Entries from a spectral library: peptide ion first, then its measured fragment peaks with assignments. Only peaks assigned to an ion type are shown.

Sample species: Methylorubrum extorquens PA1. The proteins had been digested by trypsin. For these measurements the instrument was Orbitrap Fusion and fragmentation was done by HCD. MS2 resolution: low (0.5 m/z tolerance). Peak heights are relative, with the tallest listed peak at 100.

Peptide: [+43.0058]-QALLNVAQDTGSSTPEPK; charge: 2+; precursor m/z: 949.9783
172.17	21	b1+
226.13	13	b2-NH3+ or y2-H2O+
243.02	76	b2+
328.24	16	a3+
356.10	100	b3+
469.30	50	b4+
658.39	7	y6+
665.34	17	b6-NH3+
682.57	63	b6+
736.27	7	b7-NH3+
763.67	19	y15-H2O++
772.38	8	y15++
802.53	14	y8+
940.87	27	precursor-H2O++
1018.63	22	y10+
1128.66	7	y11-H2O+
1146.58	17	y11+
1217.55	42	y12+
1218.62	6	y12+ isotope
1430.60	9	y14+
1639.88	6	y16-NH3+
Assignment confidence: 90%

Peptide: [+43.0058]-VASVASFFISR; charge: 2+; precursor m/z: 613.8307
115.12	34	a1+
143.16	51	b1+
157.12	16	y1-H2O+
175.15	12	y1+
214.07	35	b2+
262.15	22	y2+
283.13	100	b3-H2O+
301.11	18	b3+
375.17	12	y3+
382.19	49	b4-H2O+
383.19	15	b4-H2O+ isotope
400.16	28	b4+
414.55	9	y7++
453.20	10	b5-H2O+
464.21	8	y8++
471.31	15	b5+
522.38	37	y4+
540.24	11	b6-H2O+
669.49	26	y5+
756.44	70	y6+
757.58	20	y6+ isotope
827.50	96	y7+
828.43	36	y7+ isotope
926.60	19	y8+
1013.60	16	y9+
1084.61	24	y10+
Assignment confidence: 90%